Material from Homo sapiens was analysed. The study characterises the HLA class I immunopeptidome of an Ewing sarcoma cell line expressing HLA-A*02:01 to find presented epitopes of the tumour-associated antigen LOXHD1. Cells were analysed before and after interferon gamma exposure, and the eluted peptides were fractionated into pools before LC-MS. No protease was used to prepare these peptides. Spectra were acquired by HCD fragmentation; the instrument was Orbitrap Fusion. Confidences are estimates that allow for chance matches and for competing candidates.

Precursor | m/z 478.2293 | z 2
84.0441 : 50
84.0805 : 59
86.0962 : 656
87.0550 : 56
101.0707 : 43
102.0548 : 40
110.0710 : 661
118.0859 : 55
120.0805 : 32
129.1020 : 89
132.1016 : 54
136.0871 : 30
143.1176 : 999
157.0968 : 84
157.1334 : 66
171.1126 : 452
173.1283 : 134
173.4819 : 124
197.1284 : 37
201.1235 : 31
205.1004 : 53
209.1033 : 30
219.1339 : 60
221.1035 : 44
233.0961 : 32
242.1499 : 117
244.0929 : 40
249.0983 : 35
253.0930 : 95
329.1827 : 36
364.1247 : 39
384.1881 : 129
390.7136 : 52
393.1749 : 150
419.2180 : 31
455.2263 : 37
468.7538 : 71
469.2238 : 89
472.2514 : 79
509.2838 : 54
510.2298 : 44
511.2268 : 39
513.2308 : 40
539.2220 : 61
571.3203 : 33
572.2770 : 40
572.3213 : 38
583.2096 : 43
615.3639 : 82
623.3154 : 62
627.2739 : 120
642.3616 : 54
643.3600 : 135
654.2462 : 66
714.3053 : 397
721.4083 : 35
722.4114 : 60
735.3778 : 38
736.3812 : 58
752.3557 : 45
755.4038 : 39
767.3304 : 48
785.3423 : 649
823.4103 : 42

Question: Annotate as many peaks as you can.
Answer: 84.04: Imm-E-H2O, 86.10: Imm-L/I, 87.06: Imm-N, 102.05: Imm-E, 110.07: Imm-H, 132.10: y1, 143.12: a2, 171.11: b2, 242.15: b3, 244.09: NE internal, 253.09: HD internal, 329.18: b4, 384.19: y3, 393.17: y7++, 469.22: precursor-H2O++, 513.23: y4, 627.27: y5, 714.31: y6, 767.33: y7-H2O, 785.34: y7

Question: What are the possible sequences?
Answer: GLASNEHDL - 99%

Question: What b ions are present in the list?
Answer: b2, b3 and b4.

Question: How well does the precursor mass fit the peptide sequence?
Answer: With a calculated m/z of 478.2276, the error comes to +3.5 ppm.

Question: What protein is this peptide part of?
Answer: DCC-interacting protein 13-beta (APPL2, Q8NEU8), residues 134 to 142.